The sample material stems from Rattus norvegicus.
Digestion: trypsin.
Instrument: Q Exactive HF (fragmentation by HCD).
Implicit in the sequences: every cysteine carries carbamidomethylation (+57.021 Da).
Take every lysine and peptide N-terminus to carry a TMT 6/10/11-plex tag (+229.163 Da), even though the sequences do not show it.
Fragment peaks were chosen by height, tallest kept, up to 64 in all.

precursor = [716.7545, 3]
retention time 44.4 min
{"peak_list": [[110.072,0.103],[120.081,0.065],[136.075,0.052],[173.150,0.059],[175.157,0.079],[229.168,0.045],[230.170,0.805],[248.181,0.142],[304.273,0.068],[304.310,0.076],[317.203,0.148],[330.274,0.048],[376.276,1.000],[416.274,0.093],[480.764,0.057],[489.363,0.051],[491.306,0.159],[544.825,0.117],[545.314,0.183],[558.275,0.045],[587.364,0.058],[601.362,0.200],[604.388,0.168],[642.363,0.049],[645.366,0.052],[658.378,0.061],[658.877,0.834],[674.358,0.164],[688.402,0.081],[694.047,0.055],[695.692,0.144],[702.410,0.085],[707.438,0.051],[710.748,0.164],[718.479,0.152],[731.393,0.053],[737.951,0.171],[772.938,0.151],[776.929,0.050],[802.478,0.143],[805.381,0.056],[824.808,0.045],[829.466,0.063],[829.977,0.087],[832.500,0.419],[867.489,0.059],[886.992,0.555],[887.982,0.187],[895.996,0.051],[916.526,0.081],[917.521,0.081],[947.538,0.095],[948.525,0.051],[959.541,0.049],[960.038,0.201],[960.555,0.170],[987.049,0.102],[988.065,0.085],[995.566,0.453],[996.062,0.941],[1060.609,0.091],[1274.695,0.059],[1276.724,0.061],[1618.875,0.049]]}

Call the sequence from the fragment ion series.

Converting the precursor at m/z 716.7545 (3+) to neutral mass gives 2147.242 Da.

For the y series, read from the C-terminus and start from water plus a proton (19.018):
y1 376.276: +357.258 = K(+229.16)
y2 491.306: +115.030 = D
y3 604.388: +113.082 = L/I
y5 832.500: +228.112 = a gap that may be D + L/I, or E + V, or M + P (this step gives no order)
y6 947.538: +115.038 = D
y7 1060.609: +113.071 = L/I
Last y -> MH+ (whole peptide): 1087.64 = an unassigned stretch

For the b series, read from the N-terminus and start from a proton (1.007):
b1 317.203: +316.196 = S with the terminal +229.16
b2 416.274: +99.071 = V
b3 545.314: +129.040 = E
b4 674.358: +129.044 = E

b 674.358 plus y 1060.609 differs from the neutral mass plus two protons by 414.29 = a gap that may be G + K(+229.16) (this step gives no order)

That gives SVEE<gap 414.29>LD<gap 228.112>LDK; these steps do not settle the rest. I and L are not distinguished.

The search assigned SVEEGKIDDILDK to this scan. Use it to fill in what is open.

GK(tmt) accounts for the 414.29 gap (calc. 414.279).
DI accounts for the 228.112 gap (calc. 228.111).
Its calculated mass is 2147.229 Da, and the precursor gives 2147.242.

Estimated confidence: 99%
Explained peaks:
376.276 y_1
491.306 y_2
604.388 y_3
832.500 y_5
947.538 y_6
1060.609 y_7
737.951 y_9++
802.478 y_10++
916.526 y_12++
317.203 b_1
416.274 b_2
545.314 b_3
674.358 b_4
544.825 b_6++
601.362 b_7++
658.877 b_8++
772.938 b_10++
829.466 b_11++
886.992 b_12++
587.364 y_3-NH3
710.748 precursor-H2O+++
230.170 cleaved tag